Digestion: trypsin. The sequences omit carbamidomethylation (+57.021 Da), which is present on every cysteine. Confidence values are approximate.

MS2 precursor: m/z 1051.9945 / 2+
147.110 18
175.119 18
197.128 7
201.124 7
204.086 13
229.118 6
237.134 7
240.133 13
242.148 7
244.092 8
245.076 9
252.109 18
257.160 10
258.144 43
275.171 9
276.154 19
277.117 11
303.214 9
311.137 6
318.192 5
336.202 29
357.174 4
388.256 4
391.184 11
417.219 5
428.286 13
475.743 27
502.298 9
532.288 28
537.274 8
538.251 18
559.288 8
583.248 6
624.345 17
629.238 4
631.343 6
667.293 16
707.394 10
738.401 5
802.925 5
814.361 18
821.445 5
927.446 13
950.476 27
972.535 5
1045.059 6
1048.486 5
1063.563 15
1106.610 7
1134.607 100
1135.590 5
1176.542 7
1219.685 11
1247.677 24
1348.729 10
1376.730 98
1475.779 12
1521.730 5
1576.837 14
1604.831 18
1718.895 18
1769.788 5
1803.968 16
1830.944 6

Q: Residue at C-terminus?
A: It is lysine (K).

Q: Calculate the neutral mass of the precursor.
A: Mass (neutral) 2101.974 Da, computed as (m/z − 1.00728) × 2.

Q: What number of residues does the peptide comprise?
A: It has 17 residues.

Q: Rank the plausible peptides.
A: VVHNSFSNYQLFEFDEK
How sure: confident
Other possibilities: n/a

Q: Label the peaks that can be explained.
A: 258.14 y2-H2O, 336.20 b3, 276.15 y2, 147.11 y1, 538.25 y4, 814.36 y6, 667.29 y5, 927.45 y7, 391.18 y3, 537.27 b5, 1176.54 b10, 1048.49 b9, 318.19 b3-H2O

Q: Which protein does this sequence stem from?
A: Ubiquitin carboxyl-terminal hydrolase (G4V7F4), residues 134 to 150.

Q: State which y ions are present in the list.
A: y1, y2, y3, y4, y5, y6 and y7.

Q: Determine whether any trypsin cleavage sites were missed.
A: Missed cleavages: none.